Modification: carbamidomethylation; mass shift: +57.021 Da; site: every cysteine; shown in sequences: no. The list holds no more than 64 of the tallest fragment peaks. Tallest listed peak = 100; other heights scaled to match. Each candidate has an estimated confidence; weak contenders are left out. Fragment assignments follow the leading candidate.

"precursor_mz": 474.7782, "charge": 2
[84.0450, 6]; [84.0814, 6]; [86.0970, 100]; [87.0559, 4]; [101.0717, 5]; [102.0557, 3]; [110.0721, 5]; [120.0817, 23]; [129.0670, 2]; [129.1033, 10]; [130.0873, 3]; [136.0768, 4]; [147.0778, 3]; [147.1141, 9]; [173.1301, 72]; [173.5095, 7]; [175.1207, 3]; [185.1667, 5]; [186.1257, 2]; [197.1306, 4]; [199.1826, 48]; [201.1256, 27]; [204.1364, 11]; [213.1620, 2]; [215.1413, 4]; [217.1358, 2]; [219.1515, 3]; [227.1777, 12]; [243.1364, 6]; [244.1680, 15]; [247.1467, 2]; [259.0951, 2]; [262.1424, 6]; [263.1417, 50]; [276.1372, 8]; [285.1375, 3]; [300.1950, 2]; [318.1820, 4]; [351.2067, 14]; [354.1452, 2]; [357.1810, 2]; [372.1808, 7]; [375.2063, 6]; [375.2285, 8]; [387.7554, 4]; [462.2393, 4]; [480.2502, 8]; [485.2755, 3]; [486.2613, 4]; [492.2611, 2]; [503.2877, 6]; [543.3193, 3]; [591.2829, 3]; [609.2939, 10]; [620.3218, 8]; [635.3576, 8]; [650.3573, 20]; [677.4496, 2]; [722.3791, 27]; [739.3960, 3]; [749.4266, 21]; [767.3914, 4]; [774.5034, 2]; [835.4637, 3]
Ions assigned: {"147.1141": "y1+ +K", "204.1364": "y2+ +G", "351.2067": "y3+ +F", "480.2502": "y4+ +E", "609.2939": "y5+ +E", "722.3791": "y6+ +I", "835.4637": "y7+ +I", "227.1777": "b2+ +LI", "129.1033": "y1-H2O+", "130.0873": "y1-NH3+", "186.1257": "y2-H2O+", "462.2393": "y4-H2O+", "591.2829": "y5-H2O+", "199.1826": "a2+", "215.1413": "IE-CO internal", "243.1364": "IE internal", "259.0951": "EE internal", "372.1808": "IEE internal", "84.0450": "E-H2O immonium", "84.0814": "K-NH3 immonium", "86.0970": "L/I immonium", "102.0557": "E immonium", "120.0817": "F immonium"}
Peptide: LIIEEFGK (0.99)
Chemical formula: C45H73N9O13 | Calculated mass: 947.5328 Da | Precursor error: +9.5 ppm | Explained intensity: 48% | Cleavages seen: 7 of 7 | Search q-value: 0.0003 | Protein: [NU+] prion formation protein 1 (NEW1, Q08972) | Location: 163-170 | Stretches of unproven order: none
Probable second peptide in the scan: SLVFQLDK (2+), giving b2+ 201.1256, y2+ 262.1424, b3+ 300.1950, y3+ 375.2285, y4+ 503.2877, y5+ 650.3573, y6+ 749.4266

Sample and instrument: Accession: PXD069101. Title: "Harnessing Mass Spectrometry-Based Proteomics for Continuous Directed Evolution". The material is from Saccharomyces cerevisiae. Yeast OrthoRep populations carrying the Arabidopsis methionine synthases AtMS1 or AtMS2 were continuously evolved under rising selenomethionine in methionine-free medium. Label-free untargeted proteomics compared evolved with unevolved (starter) populations of each enzyme to assess target enzyme abundance and host methionine metabolic adaptation. Sample details: method: nano C18 LC, Orbitrap Fusion DDA, label-free. The digest was prepared with trypsin. Fragmentation method: HCD.